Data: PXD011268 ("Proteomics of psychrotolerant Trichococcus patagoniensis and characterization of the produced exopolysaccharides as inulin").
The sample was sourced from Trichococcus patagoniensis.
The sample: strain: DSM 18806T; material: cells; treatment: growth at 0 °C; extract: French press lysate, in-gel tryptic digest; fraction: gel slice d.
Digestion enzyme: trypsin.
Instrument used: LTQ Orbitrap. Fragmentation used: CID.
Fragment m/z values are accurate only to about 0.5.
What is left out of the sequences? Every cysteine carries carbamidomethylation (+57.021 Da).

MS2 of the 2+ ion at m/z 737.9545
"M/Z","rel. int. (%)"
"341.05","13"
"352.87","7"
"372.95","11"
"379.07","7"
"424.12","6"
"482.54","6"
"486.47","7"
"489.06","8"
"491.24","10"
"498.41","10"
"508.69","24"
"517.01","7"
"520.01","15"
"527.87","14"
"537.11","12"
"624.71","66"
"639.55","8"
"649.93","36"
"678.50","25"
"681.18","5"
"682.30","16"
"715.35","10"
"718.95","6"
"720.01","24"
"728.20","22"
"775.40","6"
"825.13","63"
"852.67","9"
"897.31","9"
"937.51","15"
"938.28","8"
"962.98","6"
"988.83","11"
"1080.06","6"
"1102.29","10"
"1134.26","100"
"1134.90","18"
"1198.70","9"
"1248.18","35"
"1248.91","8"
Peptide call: IINPVLPIELPEK - 99%
Modifications: none; Monoisotopic mass: 1473.8807 Da; Cleavages seen: 7 of 12; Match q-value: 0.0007; Protein: Uncharacterized protein YjbI with pentapeptide repeats (C8U37_11911, A0A2T5IDT2); Location: 8-20
Annotated peaks: b(3) (341.05); y(3) (372.95); b(5)-NH3 (520.01); b(5) (537.11); y(11)++ (624.71); b(6) (649.93); y(12)++ (681.18); y(6) (728.20); y(7) (825.13); b(10) (1102.29); y(10) (1134.26)